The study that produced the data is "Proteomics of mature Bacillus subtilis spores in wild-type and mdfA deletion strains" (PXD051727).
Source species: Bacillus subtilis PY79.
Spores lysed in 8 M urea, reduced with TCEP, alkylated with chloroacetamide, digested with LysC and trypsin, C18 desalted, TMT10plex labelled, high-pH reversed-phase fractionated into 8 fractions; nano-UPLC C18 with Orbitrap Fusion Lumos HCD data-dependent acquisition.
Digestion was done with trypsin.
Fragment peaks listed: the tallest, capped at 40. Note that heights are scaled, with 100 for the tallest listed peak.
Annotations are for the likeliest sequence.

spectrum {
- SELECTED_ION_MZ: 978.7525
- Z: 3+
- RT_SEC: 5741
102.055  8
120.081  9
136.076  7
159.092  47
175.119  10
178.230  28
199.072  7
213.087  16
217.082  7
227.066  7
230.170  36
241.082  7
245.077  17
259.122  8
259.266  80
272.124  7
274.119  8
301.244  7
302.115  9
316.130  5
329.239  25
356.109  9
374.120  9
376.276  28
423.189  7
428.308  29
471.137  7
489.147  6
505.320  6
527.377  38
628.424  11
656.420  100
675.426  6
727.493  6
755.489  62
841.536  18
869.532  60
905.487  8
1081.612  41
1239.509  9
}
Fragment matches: 102.055 Imm-E, 159.092 Imm-W, 213.087 PD internal, 217.082 ED-CO internal, 227.066 ED-H2O internal, 230.170 intact tag, 245.077 ED internal, 274.119 DW-CO internal, 301.244 a1, 302.115 DW internal, 316.130 WE internal, 329.239 b1, 356.109 EED-H2O internal, 374.120 EED internal, 428.308 b2, 489.147 EEDD internal, 527.377 b3, 628.424 a4, 656.420 b4, 727.493 a5, 755.489 b5, 841.536 a6, 869.532 b6, 1081.612 b8
Ranking: {"(+229.16)-VVVEVNPDWEEDDEEDWEDELD": "90%"}
PTMs: a TMT 6/10/11-plex tag on the N-terminus; Elemental formula: C124[13C]4H181N26[15N]O52; Calculated monoisotopic mass: 2933.2453 Da; Precursor mass error: -3.3 ppm; Intensity explained: 71%; Bonds covered: 7 of 21; Protein match: Spore coat protein E (cotE, P14016); Position in protein: 143-164; Organism: Bacillus subtilis; Measured neutral mass: 2933.236 Da; Specificity: one end was not made by the enzyme; Residues the ladder does not order: P7-D8, W9-D22